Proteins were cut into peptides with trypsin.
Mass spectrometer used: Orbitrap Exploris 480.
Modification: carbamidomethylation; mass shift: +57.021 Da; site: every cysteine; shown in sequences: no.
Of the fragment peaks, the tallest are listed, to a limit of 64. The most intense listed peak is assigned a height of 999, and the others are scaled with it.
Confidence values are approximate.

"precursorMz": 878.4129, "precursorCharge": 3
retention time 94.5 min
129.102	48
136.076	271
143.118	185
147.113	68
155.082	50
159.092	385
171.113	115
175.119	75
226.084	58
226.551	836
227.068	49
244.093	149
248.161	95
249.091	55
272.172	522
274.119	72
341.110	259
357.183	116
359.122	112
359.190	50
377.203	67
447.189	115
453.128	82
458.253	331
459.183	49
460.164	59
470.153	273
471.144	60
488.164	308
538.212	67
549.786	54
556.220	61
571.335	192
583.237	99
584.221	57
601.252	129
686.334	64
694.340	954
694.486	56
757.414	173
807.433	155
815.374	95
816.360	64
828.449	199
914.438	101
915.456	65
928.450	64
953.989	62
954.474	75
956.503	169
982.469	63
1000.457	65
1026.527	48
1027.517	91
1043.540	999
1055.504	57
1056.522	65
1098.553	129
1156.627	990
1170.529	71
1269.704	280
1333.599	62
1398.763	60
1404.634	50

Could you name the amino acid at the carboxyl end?
Residue: lysine (K).

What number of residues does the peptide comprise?
24 residues.

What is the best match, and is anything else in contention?
AVWSGGQEVLAMAYDTM[+15.9949]IPGYETK - 0.99

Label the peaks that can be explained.
147.113 is y1; 248.161 is y2; 377.203 is y3; 694.340 is y6; 807.433 is y7; 954.474 is y8; 1055.504 is y9; 1170.529 is y10; 1333.599 is y11; 1404.634 is y12; 171.113 is b2; 686.334 is b7; 815.374 is b8; 914.438 is b9; 1027.517 is b10; 1098.553 is b11; 129.102 is y1-H2O; 359.190 is y3-H2O; 143.118 is a2; 447.189 is PGYE internal; 136.076 is Imm-Y; 159.092 is Imm-W
Probably co-isolated: EDNEIISQAWLWPR, 2+, precursor 878.94. Ions: 175.119 is y1; 272.172 is y2; 359.122 is b3; 458.253 is y3; 488.164 is b4; 571.335 is y4; 757.414 is y5; 828.449 is y6; 1000.457 is b9; 1043.540 is y8; 1156.627 is y9; 1269.704 is y10; 1398.763 is y11